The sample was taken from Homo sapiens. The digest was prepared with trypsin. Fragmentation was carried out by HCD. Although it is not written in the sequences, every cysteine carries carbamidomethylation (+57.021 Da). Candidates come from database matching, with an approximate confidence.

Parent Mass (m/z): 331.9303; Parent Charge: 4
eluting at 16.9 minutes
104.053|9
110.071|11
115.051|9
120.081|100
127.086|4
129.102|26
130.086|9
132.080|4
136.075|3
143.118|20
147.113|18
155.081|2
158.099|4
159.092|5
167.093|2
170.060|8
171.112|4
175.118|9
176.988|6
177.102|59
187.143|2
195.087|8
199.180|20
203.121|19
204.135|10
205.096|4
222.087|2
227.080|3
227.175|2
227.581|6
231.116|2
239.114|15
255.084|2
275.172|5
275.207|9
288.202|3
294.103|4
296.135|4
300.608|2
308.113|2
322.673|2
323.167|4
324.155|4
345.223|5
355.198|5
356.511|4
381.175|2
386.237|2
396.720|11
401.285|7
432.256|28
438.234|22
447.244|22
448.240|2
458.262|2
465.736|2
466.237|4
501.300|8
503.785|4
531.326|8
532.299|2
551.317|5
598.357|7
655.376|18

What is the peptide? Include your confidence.
  GFGGITHGPPEKK, probability 99%

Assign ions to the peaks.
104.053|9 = unknown
110.071|11 = immonium H
115.051|9 = int(GG)
120.081|100 = immonium F
127.086|4 = int(GP-CO)
129.102|26 = y1-H2O
130.086|9 = y1-NH3
132.080|4 = unknown
136.075|3 = unknown
143.118|20 = int(GI-CO)
147.113|18 = y1
155.081|2 = int(GP)
158.099|4 = unknown
159.092|5 = unknown
167.093|2 = int(HG-CO)
170.060|8 = unknown
171.112|4 = int(GI)
175.118|9 = unknown
176.988|6 = unknown
177.102|59 = a2
187.143|2 = unknown
195.087|8 = int(HG)
199.180|20 = unknown
203.121|19 = unknown
204.135|10 = unknown
205.096|4 = b2
222.087|2 = unknown
227.080|3 = unknown
227.175|2 = unknown
227.581|6 = unknown
231.116|2 = unknown
239.114|15 = int(TH)
255.084|2 = unknown
275.172|5 = unknown
275.207|9 = y2
288.202|3 = unknown
294.103|4 = unknown
296.135|4 = int(THG)
300.608|2 = unknown
308.113|2 = unknown
322.673|2 = unknown
323.167|4 = unknown
324.155|4 = int(PPE)
345.223|5 = unknown
355.198|5 = y10+++
356.511|4 = unknown
381.175|2 = int(GPPE)
386.237|2 = y3-H2O
396.720|11 = y7++
401.285|7 = unknown
432.256|28 = unknown
438.234|22 = y8-H2O++
447.244|22 = y8++
448.240|2 = unknown
458.262|2 = unknown
465.736|2 = unknown
466.237|4 = unknown
501.300|8 = y4
503.785|4 = y9++
531.326|8 = unknown
532.299|2 = y10++
551.317|5 = unknown
598.357|7 = y5
655.376|18 = y6

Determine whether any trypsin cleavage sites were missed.
1 skipped, after K12.

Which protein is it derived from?
Very long-chain specific acyl-CoA dehydrogenase, mitochondrial (ACADVL, P49748), residues 287 to 299.

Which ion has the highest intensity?
The ion immonium F gives the peak at m/z 120.081; it corresponds to the immonium ion of phenylalanine.